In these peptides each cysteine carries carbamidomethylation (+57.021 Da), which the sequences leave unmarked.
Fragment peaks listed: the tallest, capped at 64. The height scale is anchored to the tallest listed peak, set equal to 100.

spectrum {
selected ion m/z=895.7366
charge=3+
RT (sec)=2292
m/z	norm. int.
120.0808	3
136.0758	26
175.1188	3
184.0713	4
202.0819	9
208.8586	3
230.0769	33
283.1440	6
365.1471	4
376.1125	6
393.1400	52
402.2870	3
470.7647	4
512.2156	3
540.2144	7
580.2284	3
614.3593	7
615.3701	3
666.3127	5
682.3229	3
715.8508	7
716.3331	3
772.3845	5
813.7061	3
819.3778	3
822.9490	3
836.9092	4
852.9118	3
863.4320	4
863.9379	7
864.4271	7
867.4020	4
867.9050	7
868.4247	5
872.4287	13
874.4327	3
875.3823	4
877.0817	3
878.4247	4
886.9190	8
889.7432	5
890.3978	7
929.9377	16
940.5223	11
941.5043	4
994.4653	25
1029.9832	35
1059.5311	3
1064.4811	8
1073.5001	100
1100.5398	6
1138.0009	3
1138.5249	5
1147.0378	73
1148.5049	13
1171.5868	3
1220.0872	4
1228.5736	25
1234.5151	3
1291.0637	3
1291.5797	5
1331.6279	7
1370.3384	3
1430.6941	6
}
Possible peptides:
1. NDYFSAEDAEIVCACPTQPDKVR (confident)
PTMs: only the fixed ones
Calculated monoisotopic mass: 2684.1847 Da
Residues the ladder does not order: N1-D2, P16-Q18, P19-D20, K21-V22
Labelled peaks: 1073.5001 y19^2+, 1147.0378 y20^2+, 393.1400 b3, 1029.9832 y18^2+, 230.0769 b2, 136.0758 immonium Y, 1228.5736 y21^2+, 994.4653 y17^2+, 929.9377 y16^2+, 872.4287 y15^2+, 940.5223 y8, 202.0819 a2, 1064.4811 y19-H2O^2+, 614.3593 y5, 863.9379 y15-H2O^2+ 13C, 1331.6279 y11, 715.8508 y12^2+, 540.2144 b4, 1430.6941 y12, 1100.5398 y9, 376.1125 b3-NH3, 772.3845 y13^2+, 1138.5249 y20-NH3^2+, 666.3127 y11^2+, 889.7432 p-H2O^3+, 836.9092 y14^2+, 863.4320 y15-H2O^2+, 365.1471 a3, 470.7647 y8^2+, 175.1188 y1, 120.0808 immonium F, 512.2156 a4, 402.2870 y3, 819.3778 y21^3+, 1171.5868 y10

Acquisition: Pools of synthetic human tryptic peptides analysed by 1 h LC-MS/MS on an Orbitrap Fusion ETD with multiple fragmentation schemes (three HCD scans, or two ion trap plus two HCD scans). Sample details: run type: standard. Dissociation method: HCD. Origin: chemical peptide synthesis.